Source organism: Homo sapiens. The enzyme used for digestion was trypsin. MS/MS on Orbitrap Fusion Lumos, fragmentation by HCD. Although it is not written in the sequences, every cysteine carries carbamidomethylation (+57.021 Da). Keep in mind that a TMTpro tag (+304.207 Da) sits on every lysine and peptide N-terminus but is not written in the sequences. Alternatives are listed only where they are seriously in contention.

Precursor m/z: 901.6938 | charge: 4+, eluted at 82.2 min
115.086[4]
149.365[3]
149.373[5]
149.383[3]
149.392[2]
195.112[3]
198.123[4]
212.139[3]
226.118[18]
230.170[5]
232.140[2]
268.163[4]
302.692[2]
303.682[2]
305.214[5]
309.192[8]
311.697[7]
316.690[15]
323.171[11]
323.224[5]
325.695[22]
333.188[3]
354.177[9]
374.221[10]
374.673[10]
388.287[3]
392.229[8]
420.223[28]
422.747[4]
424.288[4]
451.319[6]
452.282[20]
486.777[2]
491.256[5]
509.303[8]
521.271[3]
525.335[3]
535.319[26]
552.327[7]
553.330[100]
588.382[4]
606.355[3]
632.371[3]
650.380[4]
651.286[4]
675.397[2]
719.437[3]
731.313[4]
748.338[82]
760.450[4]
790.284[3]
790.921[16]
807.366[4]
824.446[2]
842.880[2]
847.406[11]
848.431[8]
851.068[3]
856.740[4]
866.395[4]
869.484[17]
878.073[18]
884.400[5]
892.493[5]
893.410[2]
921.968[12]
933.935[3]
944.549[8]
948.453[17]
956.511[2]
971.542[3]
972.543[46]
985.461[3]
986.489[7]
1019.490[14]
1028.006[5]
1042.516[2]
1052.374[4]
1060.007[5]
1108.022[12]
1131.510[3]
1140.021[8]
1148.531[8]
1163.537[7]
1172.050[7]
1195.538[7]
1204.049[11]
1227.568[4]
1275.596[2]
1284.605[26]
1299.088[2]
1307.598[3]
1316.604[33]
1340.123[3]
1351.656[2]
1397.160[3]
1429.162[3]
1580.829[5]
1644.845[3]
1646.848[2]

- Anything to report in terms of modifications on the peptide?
  Reportable modification: yes; oxidation on M11.

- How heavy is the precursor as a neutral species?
  Neutral mass: 3602.746 Da; formula: (m/z − 1.00728) × 4.

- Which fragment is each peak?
  195.112: internal PP, 198.123: internal PQ-CO, 226.118: internal PQ, 232.140: y2, 305.214: tag ion, 323.171: internal PPQ, 333.188: y3, 354.177: internal QPQ, 374.673: y7^2, 420.223: internal PPPQ, 424.288: a1, 452.282: b1, 491.256: y5, 525.335: a2, 535.319: b2-H2O, 553.330: b2, 632.371: b3-H2O, 650.380: b3, 651.286: y6, 731.313: y7-NH3, 748.338: y7, 790.284: internal PQQCM[+15.9949]E, 790.921: y12^2, 824.446: internal EFDK, 847.406: y8, 848.431: y13^2, 878.073: y20^3, 921.968: y14^2, 944.549: a6, 948.453: y9, 972.543: b6, 985.461: y23^3, 986.489: y15^2, 1019.490: y10, 1028.006: y16-CH4SO^2, 1060.007: y16^2, 1108.022: y17-CH4SO^2, 1131.510: y11-NH3, 1140.021: y17^2, 1148.531: y11, 1172.050: y18-CH4SO^2, 1195.538: y18-NH3^2, 1204.049: y18^2, 1284.605: y20-CH4SO^2, 1307.598: y20-H2O^2, 1316.604: y20^2, 1397.160: y22-CH4SO^2, 1429.162: y22^2, 1580.829: y12

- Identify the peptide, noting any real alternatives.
  FTPPPQPQQCM[+15.9949]EFDKEATVPCSATGR
Conf.: 0.99
Runners-up: nothing close

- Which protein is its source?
  Inactive tyrosine-protein kinase 7 (PTK7, Q13308), residues 504 to 529.